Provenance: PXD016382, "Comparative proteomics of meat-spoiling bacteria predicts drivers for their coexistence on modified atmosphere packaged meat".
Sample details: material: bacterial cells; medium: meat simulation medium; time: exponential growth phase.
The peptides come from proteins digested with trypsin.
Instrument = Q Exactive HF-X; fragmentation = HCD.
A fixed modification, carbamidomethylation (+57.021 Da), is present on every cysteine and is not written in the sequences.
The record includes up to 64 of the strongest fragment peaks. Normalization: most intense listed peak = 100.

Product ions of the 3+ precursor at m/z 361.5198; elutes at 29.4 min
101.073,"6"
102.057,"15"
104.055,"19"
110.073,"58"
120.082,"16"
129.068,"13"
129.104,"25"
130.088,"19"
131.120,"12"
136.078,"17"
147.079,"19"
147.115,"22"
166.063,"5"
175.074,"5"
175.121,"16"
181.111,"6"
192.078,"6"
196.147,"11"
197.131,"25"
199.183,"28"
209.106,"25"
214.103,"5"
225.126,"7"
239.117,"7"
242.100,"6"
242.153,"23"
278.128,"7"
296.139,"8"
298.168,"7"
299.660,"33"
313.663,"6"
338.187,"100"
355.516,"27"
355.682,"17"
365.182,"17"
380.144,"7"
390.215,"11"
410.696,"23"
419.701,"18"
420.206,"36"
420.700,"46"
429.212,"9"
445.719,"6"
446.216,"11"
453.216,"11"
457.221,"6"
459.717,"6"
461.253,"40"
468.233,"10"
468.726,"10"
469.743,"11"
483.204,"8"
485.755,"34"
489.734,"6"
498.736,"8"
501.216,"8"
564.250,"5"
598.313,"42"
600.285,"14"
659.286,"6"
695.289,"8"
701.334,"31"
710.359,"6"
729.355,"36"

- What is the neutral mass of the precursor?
  1081.538 Da [(m/z − 1.00728) × 3].

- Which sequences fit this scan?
  QLMDRYEK
ID confidence: almost certain, 99%
Other candidates: none

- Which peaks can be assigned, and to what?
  [(147.12, "y1"), (298.17, "y4^2"), (710.36, "y5"), (355.68, "y5^2"), (242.15, "b2"), (468.73, "b7^2"), (129.10, "y1-18"), (130.09, "y1-17"), (225.13, "b2-17"), (313.66, "b5-18^2"), (459.72, "b7-18^2"), (101.07, "a1"), (355.52, "p-18^3"), (102.06, "E immonium"), (104.06, "M immonium"), (136.08, "Y immonium")]
Probably mixed in: ILQMHANTR, charge 3, m/z 361.87; its peaks: y1 175.12, y3 390.22, y4 461.25, y5 598.31, y6 729.36